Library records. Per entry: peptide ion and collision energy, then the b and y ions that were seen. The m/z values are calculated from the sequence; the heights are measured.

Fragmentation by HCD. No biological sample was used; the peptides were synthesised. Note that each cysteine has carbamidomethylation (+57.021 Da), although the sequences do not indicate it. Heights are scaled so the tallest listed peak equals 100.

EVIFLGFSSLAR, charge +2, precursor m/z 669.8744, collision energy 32
(175.119; 12) (y(1))
(229.118; 34) (b(2))
(342.202; 22) (b(3))
(489.271; 8) (b(4))
(533.304; 7) (y(5))
(680.373; 8) (y(6))
(737.394; 100) (y(7))
(850.478; 48) (y(8))
(997.547; 38) (y(9))
(1110.631; 7) (y(10))

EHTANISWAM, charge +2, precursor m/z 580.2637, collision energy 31
(150.058; 100) (y(1))
(221.095; 81) (y(2))
(267.109; 19) (b(2))
(277.122; 1) (b(5) 2+)
(333.664; 6) (b(6) 2+)
(368.156; 10) (b(3))
(377.180; 7) (b(7) 2+)
(407.175; 13) (y(3))
(439.194; 10) (b(4))
(553.237; 40) (b(5))
(607.291; 7) (y(5))
(666.321; 50) (b(6))
(792.371; 5) (y(7))
(893.419; 5) (y(8))
(939.432; 24) (b(8))
(1010.469; 14) (b(9))

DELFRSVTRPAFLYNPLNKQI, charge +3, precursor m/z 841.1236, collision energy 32
(132.102; 2) (y(1))
(245.077; 8) (b(2))
(260.160; 15) (y(2))
(358.161; 4) (b(3))
(388.255; 16) (y(3))
(502.298; 6) (y(4))
(552.793; 9) (b(9) 2+)
(636.838; 2) (b(11) 2+)
(661.330; 3) (b(5))
(710.373; 10) (b(12) 2+)
(712.435; 4) (y(6))
(766.915; 28) (b(13) 2+)
(847.431; 1) (b(7))
(848.446; 33) (b(14) 2+)
(905.468; 100) (b(15) 2+)
(953.994; 12) (b(16) 2+)
(1010.536; 44) (b(17) 2+)
(1067.558; 45) (b(18) 2+)
(1104.580; 2) (b(9))
(1131.605; 34) (b(19) 2+)

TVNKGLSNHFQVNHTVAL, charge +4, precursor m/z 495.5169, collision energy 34
(132.102; 100) (y(1))
(201.123; 47) (b(2))
(203.139; 23) (y(2))
(315.166; 7) (b(3))
(476.254; 11) (b(9) 2+)
(500.283; 5) (b(5))
(526.271; 23) (b(14) 3+)
(540.314; 4) (y(5))
(549.788; 5) (b(10) 2+)
(559.953; 23) (b(15) 3+)
(654.357; 5) (y(6))
(663.352; 7) (b(12) 2+)
(720.373; 32) (b(13) 2+)
(788.903; 7) (b(14) 2+)
(814.442; 5) (b(8))

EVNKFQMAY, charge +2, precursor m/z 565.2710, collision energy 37
(182.081; 100) (y(1))
(229.118; 7) (b(2))
(253.118; 29) (y(2))
(343.161; 4) (b(3))
(373.695; 1) (b(6) 2+)
(384.159; 2) (y(3))
(471.256; 4) (b(4))
(512.217; 1) (y(4))
(618.325; 12) (b(5))
(746.383; 16) (b(6))
(787.381; 2) (y(6))
(877.424; 3) (b(7))
(901.424; 3) (y(7))

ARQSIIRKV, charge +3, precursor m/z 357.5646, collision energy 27
(118.086; 4) (y(1))
(178.606; 1) (b(3) 2+)
(222.122; 7) (b(4) 2+)
(228.146; 8) (b(2))
(246.181; 3) (y(2))
(258.187; 6) (y(4) 2+)
(278.664; 1) (b(5) 2+)
(314.729; 2) (y(5) 2+)
(356.204; 13) (b(3))
(402.282; 23) (y(3))
(413.256; 7) (b(7) 2+)
(443.236; 70) (b(4))
(477.304; 26) (b(8) 2+)
(500.325; 5) (y(8) 2+)
(515.366; 100) (y(4))
(556.320; 16) (b(5))
(628.450; 8) (y(5))
(669.404; 1) (b(6))
(715.482; 3) (y(6))

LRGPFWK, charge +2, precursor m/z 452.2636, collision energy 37
(147.113; 40) (y(1))
(270.192; 20) (b(2))
(286.171; 1) (b(5) 2+)
(327.214; 11) (b(3))
(333.192; 15) (y(2))
(379.211; 1) (b(6) 2+)
(395.722; 1) (y(6) 2+)
(424.267; 4) (b(4))
(480.261; 2) (y(3))
(571.335; 100) (b(5))
(577.313; 1) (y(4))
(634.335; 4) (y(5))
(757.414; 12) (b(6))
(790.436; 2) (y(6))

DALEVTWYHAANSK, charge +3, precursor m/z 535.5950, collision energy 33
(147.113; 21) (y(1))
(187.071; 97) (b(2))
(234.145; 20) (y(2))
(300.155; 33) (b(3))
(314.164; 15) (y(6) 2+)
(348.188; 14) (y(3))
(395.696; 18) (y(7) 2+)
(419.225; 25) (y(4))
(429.198; 10) (b(4))
(488.735; 46) (y(8) 2+)
(490.262; 51) (y(5))
(528.266; 1) (b(5))
(539.259; 100) (y(9) 2+)
(588.793; 75) (y(10) 2+)
(627.321; 81) (y(6))
(629.299; 4) (b(11) 2+)
(629.314; 4) (b(6))
(653.315; 46) (y(11) 2+)
(709.857; 19) (y(12) 2+)
(790.384; 76) (y(7))
(976.464; 36) (y(8))
(978.457; 2) (b(8))
(1077.511; 36) (y(9))
(1176.580; 7) (y(10))
(1186.553; 1) (b(10))
(1305.622; 1) (y(11))

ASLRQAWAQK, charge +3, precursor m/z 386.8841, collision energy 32
(147.113; 100) (y(1))
(159.076; 47) (b(2))
(173.608; 1) (y(3) 2+)
(214.634; 2) (b(4) 2+)
(275.171; 33) (y(2))
(278.664; 5) (b(5) 2+)
(346.208; 82) (y(3))
(407.222; 13) (b(7) 2+)
(428.262; 24) (b(4))
(442.741; 1) (b(8) 2+)
(444.246; 14) (y(7) 2+)
(500.788; 46) (y(8) 2+)
(532.288; 51) (y(4))
(544.304; 72) (y(9) 2+)
(556.320; 67) (b(5))
(603.325; 10) (y(5))
(627.357; 47) (b(6))
(731.383; 3) (y(6))
(813.437; 64) (b(7))
(884.474; 2) (b(8))
(887.485; 2) (y(7))

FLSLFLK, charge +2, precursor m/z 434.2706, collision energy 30
(147.113; 8) (y(1))
(260.197; 17) (y(2))
(261.160; 15) (b(2))
(348.192; 27) (b(3))
(360.736; 1) (y(6) 2+)
(407.265; 13) (y(3))
(461.276; 6) (b(4))
(520.349; 6) (y(4))
(607.381; 100) (y(5))
(720.465; 27) (y(6))